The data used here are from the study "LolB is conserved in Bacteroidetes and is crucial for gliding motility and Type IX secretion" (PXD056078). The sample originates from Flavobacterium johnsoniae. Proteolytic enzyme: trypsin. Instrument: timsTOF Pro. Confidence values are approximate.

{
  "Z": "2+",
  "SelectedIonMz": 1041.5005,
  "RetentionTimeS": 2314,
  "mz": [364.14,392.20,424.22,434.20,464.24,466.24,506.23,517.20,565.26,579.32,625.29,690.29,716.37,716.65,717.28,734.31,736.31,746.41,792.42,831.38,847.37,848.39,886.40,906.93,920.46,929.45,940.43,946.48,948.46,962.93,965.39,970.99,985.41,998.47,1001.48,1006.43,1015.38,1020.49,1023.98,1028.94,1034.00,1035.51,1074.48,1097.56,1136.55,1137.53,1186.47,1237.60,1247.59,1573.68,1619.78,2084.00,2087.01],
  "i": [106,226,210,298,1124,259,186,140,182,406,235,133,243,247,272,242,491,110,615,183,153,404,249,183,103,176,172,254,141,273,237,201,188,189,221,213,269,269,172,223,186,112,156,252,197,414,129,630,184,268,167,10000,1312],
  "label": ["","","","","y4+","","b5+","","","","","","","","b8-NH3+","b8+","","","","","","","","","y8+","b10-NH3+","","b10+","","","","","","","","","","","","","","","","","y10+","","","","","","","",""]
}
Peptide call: AAEFSGGNLVSEEDVIDTTK
Match confidence: 90%
Competing matches: none
PTMs: none | Theoretical neutral mass: 2080.9801 Da | Backbone bonds with an ion: 5 of 19 | Source protein: DNA topoisomerase (ATP-hydrolyzing) (SAMN05444388_105218, A0A1M5P320) | Protein's organism: Flavobacterium johnsoniae | Precursor neutral mass: 2080.986 Da | Order taken from the database: A1-S5, G6-N8, L9-V10, S11-E12, E13-I16, D17-K20